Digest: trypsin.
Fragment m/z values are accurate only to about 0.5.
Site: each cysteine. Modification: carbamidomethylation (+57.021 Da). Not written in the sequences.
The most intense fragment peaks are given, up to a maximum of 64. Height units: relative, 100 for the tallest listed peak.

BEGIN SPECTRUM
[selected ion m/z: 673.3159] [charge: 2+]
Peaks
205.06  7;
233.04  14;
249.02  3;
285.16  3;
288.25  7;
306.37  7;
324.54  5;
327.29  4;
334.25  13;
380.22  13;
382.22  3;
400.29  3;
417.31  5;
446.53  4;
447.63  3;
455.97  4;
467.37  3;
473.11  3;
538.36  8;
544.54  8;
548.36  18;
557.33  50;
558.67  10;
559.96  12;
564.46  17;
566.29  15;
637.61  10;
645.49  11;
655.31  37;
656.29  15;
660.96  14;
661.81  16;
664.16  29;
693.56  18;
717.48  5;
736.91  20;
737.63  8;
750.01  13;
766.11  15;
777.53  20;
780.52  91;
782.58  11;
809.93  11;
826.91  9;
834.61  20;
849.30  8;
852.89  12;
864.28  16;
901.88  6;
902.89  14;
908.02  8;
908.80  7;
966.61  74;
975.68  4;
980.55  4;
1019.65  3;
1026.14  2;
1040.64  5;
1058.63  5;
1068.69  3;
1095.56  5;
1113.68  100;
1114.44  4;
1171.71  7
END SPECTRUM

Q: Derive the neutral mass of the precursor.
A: From (m/z − 1.00728) × 2 we get 1344.617 Da.

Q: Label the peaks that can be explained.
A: 288.25: y2 +IR, 417.31: y3 +E, 564.46: y4 +F, 693.56: y5 +E, 780.52: y6 +S, 966.61: y7 +W, 1113.68: y8 +F, 557.33: y8++, 380.22: b3 +TMF, 566.29: b4 +W, 782.58: b6 +SE, 1058.63: b8 +FE, 1171.71: b9 +I, 400.29: y3-NH3, 1095.56: y8-H2O, 548.36: b4-H2O, 1040.64: b8-H2O, 538.36: a4

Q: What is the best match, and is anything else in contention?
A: {"TMFWSEFEIR": "99%"}

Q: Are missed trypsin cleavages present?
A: The peptide contains none.

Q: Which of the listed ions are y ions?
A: y2, y3, y4, y5, y6, y7 and y8.